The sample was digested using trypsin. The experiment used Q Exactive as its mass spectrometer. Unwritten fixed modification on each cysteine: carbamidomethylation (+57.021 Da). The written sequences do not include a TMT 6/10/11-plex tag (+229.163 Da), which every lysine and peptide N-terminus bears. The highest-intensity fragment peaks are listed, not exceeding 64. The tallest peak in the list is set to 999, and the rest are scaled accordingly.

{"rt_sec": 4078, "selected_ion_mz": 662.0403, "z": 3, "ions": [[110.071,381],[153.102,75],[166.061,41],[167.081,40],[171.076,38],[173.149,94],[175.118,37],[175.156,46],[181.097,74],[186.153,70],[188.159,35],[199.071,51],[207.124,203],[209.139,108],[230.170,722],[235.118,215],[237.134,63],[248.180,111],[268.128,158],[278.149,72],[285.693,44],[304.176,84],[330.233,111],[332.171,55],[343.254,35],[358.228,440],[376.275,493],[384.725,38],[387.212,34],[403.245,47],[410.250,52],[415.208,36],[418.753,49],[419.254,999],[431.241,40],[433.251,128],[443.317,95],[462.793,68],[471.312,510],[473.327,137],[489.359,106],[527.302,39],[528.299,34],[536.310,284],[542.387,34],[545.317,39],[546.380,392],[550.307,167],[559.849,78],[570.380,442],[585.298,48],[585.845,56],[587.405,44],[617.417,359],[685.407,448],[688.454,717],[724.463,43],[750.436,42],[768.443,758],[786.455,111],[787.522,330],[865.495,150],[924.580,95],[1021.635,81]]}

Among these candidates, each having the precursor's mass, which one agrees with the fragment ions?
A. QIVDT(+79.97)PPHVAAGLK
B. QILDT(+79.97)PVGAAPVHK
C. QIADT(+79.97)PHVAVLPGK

Answer: A
Matches (b and y ions) = 14 for A, 3 for B and 3 for C.

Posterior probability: 0.99
Matched peaks: 110.071 immonium H, 207.124 PH-CO internal, 209.139 HV-CO internal, 230.170 whole tag, 235.118 PH internal, 237.134 HV internal, 330.233 a_1, 332.171 PPH internal, 358.228 b_1, 376.275 y_1, 431.241 PPHV internal, 443.317 a_2, 462.793 y_7(2+), 471.312 b_2, 489.359 y_2, 542.387 a_3, 546.380 y_3, 550.307 b_8-H3PO4(2+), 559.849 y_9(2+), 570.380 b_3, 617.417 y_4, 685.407 b_4, 688.454 y_5, 768.443 b_5-H3PO4, 787.522 y_6, 865.495 b_6-H3PO4, 924.580 y_7, 1021.635 y_8